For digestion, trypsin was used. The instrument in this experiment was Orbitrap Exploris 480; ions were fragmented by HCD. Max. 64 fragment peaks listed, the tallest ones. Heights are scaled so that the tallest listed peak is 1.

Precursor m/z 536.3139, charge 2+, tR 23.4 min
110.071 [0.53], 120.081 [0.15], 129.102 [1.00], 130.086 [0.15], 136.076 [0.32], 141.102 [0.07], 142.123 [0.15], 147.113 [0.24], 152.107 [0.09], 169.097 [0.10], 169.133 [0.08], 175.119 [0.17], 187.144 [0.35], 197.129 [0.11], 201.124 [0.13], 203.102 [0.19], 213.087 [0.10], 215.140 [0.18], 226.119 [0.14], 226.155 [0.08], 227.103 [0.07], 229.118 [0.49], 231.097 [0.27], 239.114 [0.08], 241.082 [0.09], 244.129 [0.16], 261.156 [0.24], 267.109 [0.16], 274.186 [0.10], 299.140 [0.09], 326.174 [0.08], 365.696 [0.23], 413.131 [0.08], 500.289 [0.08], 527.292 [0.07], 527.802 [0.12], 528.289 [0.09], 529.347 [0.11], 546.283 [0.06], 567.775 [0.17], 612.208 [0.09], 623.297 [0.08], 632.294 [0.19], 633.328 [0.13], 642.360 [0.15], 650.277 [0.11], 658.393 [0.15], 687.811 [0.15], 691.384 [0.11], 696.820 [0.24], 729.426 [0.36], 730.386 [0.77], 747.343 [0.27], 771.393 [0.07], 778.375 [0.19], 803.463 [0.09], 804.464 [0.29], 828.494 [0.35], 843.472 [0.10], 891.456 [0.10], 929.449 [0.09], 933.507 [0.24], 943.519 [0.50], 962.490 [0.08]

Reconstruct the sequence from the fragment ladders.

The 2+ precursor at m/z 536.3139 corresponds to a neutral mass of 1070.613 Da.

From a start of water plus a proton (19.018), the y ions read from the C-terminal end:
y1 175.119: +156.101 = R
y? 529.347: +354.228 = unidentified residues
y? 658.393: +129.046 = E
y? 729.426: +71.033 = A
y? 828.494: +99.068 = V
y? 943.519: +115.025 = D
The whole peptide (MH+) lies 128.10 above the last y ion, matching K

What the steps support is KDVAE<354.228>R; they leave the rest open.

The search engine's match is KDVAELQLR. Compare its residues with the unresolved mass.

354.228 Da is LQL, whose residues add up to 354.227.
Whole peptide: calculated 1070.608 Da, measured 1070.613.

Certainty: 99%
Annotated peaks:
175.119	y1
529.347	y4
658.393	y5
729.426	y6
828.494	y7
943.519	y8
244.129	b2
226.119	b2-H2O
227.103	b2-NH3
326.174	b3-NH3
527.802	prec-NH3²⁺